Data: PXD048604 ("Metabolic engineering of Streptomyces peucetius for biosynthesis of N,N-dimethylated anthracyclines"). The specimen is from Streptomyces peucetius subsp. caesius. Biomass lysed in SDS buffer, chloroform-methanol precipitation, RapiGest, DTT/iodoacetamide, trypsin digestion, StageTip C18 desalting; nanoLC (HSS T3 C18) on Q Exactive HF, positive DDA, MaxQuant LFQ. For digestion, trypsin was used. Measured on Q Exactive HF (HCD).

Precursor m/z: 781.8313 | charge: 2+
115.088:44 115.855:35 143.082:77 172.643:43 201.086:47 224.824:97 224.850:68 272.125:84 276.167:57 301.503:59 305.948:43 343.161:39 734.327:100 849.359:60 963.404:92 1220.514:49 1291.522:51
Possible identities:
- AAEAEQNDAEEETR (99%)
Mods: none | Formula: C60H95N19O30 | Precursor mass error: -0.8 ppm | Observed mass: 1561.648 Da
Fragment assignments:
115.088 44 a2
115.855 35 ?
143.082 77 b2
172.643 43 ?
201.086 47 internal-AE
224.824 97 ?
224.850 68 ?
272.125 84 b3
276.167 57 y2
301.503 59 ?
305.948 43 ?
343.161 39 b4
734.327 100 y6
849.359 60 y7
963.404 92 y8
1220.514 49 ?
1291.522 51 ?